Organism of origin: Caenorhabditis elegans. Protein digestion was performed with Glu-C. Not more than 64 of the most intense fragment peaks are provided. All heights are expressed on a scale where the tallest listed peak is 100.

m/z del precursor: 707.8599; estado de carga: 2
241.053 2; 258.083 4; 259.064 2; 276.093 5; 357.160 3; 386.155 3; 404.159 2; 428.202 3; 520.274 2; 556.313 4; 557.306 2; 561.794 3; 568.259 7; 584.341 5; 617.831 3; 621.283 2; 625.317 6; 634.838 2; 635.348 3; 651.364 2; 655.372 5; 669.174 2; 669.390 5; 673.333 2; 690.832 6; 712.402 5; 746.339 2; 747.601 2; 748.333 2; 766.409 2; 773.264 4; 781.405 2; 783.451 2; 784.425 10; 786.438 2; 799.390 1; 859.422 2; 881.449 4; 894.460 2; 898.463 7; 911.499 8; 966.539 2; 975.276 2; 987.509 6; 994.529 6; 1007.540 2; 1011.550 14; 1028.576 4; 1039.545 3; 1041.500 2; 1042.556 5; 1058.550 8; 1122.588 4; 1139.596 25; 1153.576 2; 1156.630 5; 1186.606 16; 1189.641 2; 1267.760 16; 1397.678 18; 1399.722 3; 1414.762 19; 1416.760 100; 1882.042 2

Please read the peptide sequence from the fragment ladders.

The precursor is at m/z 707.8599, its charge is 2+, and its neutral mass is 1413.705 Da.

With water plus a proton (19.018) as the starting point, the y ladder from the C-terminus reads:
y? 746.339: +727.321 = a gap, not read here
y? 859.422: +113.083 = L/I
y? 987.509: +128.087 = K
y? 1058.550: +71.041 = A
y? 1186.606: +128.056 = Q
MH+ - last y ion: 228.11 = a gap consistent with D + L/I, or E + V, or M + P

Reading the b ions from the N-terminus, with a proton (1.007) as the start:
b? 556.313: +555.306 = a gap, not read here
b? 669.390: +113.077 = L/I
b? 784.425: +115.035 = D
b? 898.463: +114.038 = N
b? 1011.550: +113.087 = L/I
b? 1139.596: +128.046 = Q
From the last b ion to the whole peptide (MH+ - H2O): 257.11 = a gap consistent with A + W, or E + Q

These singly charged ions give only part of the sequence: (228.11 Da)QAKLDNLQ(257.11 Da). L stands for leucine or isoleucine, which have the same mass.

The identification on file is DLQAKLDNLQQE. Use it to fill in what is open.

The gap of 228.11 is DL, calculated 228.111.
The gap of 257.11 is QE, calculated 257.101.
The whole peptide comes to 1413.710 Da, against 1413.705 measured.

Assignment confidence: very strong
What each peak is:
mz,ion
556.313,b5
561.794,b10-NH3^2
669.390,b6
746.339,y6
766.409,b7-H2O
784.425,b7
859.422,y7
881.449,b8-NH3
898.463,b8
987.509,y8
994.529,b9-NH3
1011.550,b9
1058.550,y9
1122.588,b10-NH3
1139.596,b10
1186.606,y10